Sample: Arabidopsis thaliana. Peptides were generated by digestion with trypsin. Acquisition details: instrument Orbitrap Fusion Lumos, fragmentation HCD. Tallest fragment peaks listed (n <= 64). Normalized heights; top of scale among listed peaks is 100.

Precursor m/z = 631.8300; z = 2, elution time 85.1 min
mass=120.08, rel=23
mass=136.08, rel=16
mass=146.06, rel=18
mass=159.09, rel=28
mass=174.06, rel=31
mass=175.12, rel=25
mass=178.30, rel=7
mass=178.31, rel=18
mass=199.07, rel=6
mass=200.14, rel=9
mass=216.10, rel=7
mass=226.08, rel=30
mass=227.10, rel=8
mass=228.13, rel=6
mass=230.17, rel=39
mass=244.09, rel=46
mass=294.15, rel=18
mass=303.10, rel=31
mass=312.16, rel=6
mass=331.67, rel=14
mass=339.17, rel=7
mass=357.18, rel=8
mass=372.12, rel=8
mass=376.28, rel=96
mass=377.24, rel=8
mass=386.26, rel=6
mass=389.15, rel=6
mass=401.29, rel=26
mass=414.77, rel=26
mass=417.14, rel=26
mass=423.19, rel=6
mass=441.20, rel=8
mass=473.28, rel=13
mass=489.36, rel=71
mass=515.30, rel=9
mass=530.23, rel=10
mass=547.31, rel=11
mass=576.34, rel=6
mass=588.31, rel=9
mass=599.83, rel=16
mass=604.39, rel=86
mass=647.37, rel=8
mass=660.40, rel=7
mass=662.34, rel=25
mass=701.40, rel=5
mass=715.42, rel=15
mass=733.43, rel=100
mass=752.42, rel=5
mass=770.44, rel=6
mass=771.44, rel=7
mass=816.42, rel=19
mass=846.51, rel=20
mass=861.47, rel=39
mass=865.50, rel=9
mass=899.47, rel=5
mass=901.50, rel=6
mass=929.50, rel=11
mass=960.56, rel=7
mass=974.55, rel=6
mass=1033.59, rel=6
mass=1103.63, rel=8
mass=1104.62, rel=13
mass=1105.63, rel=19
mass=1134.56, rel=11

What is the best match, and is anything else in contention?
[Acetyl]-MENLEDLK[TMT6plex] (confidence 0.99)

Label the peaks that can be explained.
y1 376.28, y2 489.36, y3 604.39, y4 733.43, y5 846.51, y6 960.56, b1 174.06, b2 303.10, b3 417.14, b4 530.23, y4-H2O 715.42, a1 146.06, a3 389.15, internal-NL-CO 200.14, internal-EN-CO 216.10, internal-EN-H2O 226.08, internal-NL 228.13, internal-EN 244.09, internal-ENL-H2O 339.17, internal-ENL 357.18, whole tag 230.17
Probably co-isolated: [TMT6plex]-FQAAVDILR, 2+, precursor 631.38. Ions: y1 175.12, y3 401.29, b3 576.34, b4 647.37, b6 861.47, b7 974.55